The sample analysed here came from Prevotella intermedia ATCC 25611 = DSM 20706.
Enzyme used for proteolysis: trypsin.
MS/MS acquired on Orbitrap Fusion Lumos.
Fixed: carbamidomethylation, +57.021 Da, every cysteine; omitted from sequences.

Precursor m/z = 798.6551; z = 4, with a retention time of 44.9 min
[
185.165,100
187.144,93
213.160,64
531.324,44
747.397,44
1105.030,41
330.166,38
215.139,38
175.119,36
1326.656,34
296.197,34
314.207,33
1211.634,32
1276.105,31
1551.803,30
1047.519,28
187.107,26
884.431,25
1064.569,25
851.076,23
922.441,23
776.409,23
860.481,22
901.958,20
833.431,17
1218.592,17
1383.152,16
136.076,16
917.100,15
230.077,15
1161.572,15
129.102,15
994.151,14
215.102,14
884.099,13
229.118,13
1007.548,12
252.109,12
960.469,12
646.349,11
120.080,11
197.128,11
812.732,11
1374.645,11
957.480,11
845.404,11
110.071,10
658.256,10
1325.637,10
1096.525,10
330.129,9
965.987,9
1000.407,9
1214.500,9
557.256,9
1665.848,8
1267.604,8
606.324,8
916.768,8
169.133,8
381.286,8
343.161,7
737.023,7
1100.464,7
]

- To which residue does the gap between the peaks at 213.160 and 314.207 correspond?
  Observed 101.047, residue mass 101.048, matched to threonine (T).

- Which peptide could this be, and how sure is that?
  VLTIDVDNLDYQHNPKDFGFITDKIDR (99%)

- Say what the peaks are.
  imm. H 110.071, imm. F 120.080, imm. Y 136.076, y1 175.119, a2 185.165, internal DV-CO 187.107, internal LT-CO 187.144, internal LT-H2O 197.128, b2 213.160, internal DV 215.102, internal LT 215.139, internal ID 229.118, internal DN 230.077, internal HN 252.109, b3-H2O 296.197, b3 314.207, internal DVD 330.129, internal TID 330.166, internal DNL 343.161, y4 531.324, y10^2+ 606.324, y5 646.349, y18^3+ 737.023, y6 747.397, y13^2+ 776.409, y20^3+ 812.732, y14^2+ 833.431, y21^3+ 851.076, y7 860.481, y22^3+ 884.099, y22^3+ 13C 884.431, y15^2+ 901.958, y23^3+ 922.441, y16-NH3^2+ 957.480, y16^2+ 965.987, y8 1007.548, y17^2+ 1047.519, y9 1064.569, y18-NH3^2+ 1096.525, y18^2+ 1105.030, y19^2+ 1161.572, y10 1211.634, y20^2+ 1218.592, y21-NH3^2+ 1267.604, y21^2+ 1276.105, y22^2+ 1325.637, y11 1326.656, y23-NH3^2+ 1374.645, y23^2+ 1383.152, y13 1551.803, y14 1665.848

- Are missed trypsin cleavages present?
  Yes: after K16 and K24 (2 in all).

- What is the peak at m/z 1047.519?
  That peak, m/z 1047.519, is y17^2+: the last 17 residues (YQHNPKDFGFITDKIDR), charge 2+.